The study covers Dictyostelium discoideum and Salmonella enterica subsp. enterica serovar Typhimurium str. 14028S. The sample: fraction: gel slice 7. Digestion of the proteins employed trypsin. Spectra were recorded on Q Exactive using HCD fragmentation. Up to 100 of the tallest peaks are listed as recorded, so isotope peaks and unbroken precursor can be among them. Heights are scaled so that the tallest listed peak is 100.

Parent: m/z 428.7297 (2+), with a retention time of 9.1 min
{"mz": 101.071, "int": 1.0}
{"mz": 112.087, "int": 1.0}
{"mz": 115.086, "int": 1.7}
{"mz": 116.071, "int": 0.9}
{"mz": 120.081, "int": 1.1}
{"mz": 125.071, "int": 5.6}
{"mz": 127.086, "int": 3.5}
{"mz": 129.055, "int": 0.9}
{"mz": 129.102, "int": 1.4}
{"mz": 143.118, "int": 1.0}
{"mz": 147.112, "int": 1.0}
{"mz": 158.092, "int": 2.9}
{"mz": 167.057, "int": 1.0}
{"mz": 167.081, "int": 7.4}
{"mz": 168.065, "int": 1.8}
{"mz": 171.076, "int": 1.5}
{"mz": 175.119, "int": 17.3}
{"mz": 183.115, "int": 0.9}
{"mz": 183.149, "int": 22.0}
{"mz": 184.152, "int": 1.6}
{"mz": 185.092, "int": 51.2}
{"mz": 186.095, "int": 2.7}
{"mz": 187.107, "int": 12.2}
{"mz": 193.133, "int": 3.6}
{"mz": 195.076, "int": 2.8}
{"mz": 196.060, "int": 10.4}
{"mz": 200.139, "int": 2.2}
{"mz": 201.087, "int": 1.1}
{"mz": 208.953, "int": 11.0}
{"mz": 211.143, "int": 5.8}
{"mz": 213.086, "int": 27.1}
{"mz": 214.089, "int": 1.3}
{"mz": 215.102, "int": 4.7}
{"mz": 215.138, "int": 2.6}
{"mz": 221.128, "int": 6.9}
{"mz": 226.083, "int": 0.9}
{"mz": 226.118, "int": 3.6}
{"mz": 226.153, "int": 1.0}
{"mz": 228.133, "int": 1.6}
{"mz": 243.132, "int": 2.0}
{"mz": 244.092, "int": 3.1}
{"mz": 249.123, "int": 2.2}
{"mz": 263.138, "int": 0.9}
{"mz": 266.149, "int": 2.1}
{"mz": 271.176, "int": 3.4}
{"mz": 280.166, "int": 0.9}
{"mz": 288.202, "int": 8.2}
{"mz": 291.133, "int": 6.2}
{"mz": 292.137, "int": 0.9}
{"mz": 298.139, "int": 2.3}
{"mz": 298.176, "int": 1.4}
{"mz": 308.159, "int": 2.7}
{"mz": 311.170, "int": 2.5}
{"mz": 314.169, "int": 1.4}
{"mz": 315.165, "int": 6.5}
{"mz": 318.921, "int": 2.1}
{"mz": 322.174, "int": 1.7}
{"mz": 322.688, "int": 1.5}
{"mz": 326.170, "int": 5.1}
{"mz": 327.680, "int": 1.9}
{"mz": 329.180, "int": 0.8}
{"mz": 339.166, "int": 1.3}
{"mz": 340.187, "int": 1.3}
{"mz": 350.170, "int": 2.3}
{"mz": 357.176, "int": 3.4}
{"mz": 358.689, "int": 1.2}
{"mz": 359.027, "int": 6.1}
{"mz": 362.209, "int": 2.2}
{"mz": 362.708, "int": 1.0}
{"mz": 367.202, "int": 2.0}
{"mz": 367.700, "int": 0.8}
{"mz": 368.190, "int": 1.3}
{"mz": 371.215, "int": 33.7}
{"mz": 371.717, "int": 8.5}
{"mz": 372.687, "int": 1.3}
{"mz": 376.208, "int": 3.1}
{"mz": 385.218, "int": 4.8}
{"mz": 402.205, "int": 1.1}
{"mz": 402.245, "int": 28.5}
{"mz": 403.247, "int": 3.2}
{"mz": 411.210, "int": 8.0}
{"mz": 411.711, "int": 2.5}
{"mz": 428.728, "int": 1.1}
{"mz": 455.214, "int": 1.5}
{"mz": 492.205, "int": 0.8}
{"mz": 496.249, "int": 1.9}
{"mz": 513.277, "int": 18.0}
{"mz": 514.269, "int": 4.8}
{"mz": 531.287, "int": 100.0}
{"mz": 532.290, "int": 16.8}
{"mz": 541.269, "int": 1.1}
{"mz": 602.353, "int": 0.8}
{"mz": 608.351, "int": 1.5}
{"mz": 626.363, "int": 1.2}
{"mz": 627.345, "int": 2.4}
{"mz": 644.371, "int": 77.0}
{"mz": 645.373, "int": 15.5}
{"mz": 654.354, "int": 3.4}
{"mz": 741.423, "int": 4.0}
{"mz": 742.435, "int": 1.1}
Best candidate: DPIENIR
Probability correct: 99%
Modified residues: none | Elemental formula: C36H61N11O13 | Precursor mass error: -0.2 ppm | Bonds covered: 6 of 6 | Organism: Dictyostelium discoideum
Labelled peaks:
175.119,y1
288.202,y2
402.245,y3
531.287,y4
266.149,y4++
644.371,y5
322.688,y5++
741.423,y6
371.215,y6++
213.086,b2
326.170,b3
455.214,b4
158.092,y1-NH3
271.176,y2-NH3
385.218,y3-NH3
513.277,y4-H2O
626.363,y5-H2O
627.345,y5-NH3
362.209,y6-H2O++
195.076,b2-H2O
308.159,b3-H2O
185.092,a2
298.176,a3
428.728,precursor++
183.149,int(PI-CO)
200.139,int(NI-CO)
211.143,int(PI)
215.138,int(IE-CO)
226.083,int(EN-H2O)
228.133,int(NI)
243.132,int(IE)
244.092,int(EN)
322.174,int(PIE-H2O)
339.166,int(IEN-H2O)
340.187,int(PIE)
357.176,int(IEN)
112.087,Imm-R-NH3
184.152,int(PI-CO) isotope
186.095,a2 isotope
214.089,b2 isotope
362.708,y6-H2O++ isotope
371.717,y6++ isotope
403.247,y3 isotope
532.290,y4 isotope
645.373,y5 isotope